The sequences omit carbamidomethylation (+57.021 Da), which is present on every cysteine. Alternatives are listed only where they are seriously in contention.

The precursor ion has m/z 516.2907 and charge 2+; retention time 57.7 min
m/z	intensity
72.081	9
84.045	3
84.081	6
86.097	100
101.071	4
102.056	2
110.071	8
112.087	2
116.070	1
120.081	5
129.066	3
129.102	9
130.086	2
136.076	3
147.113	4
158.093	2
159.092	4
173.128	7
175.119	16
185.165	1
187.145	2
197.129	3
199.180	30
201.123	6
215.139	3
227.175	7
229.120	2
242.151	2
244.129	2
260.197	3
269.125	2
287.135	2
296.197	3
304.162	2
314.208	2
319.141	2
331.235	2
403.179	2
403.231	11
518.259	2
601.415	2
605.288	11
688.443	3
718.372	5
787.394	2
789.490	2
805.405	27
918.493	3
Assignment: LLSLTEAER (confidence 99%)
Formula: C44H78N12O16
Mass error: +0.9 ppm
Intensity explained: 71%
Bonds covered: 6 of 8
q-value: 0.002
Precursor neutral mass: 1030.567 Da
Order not fixed by the main ion series: T5-A7
Assignments: {"86.097": "immonium L/I", "199.180": "a2+", "805.405": "y7+", "175.119": "y1+", "605.288": "y5+", "173.128": "int LS-CO", "227.175": "b2+", "201.123": "int LS", "718.372": "y6+", "215.139": "int LT", "197.129": "int LT-H2O", "296.197": "b3-H2O+", "84.045": "immonium E-H2O", "918.493": "y8+", "787.394": "y7-H2O+", "158.093": "y1-NH3+", "112.087": "immonium R-NH3", "287.135": "y2-NH3+", "102.056": "immonium E", "187.145": "int LT-CO", "304.162": "y2+", "314.208": "b3+"}

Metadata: Source species: Hyphomicrobium sp. MC8b. enzyme=trypsin. Source instrument: Q Exactive HF.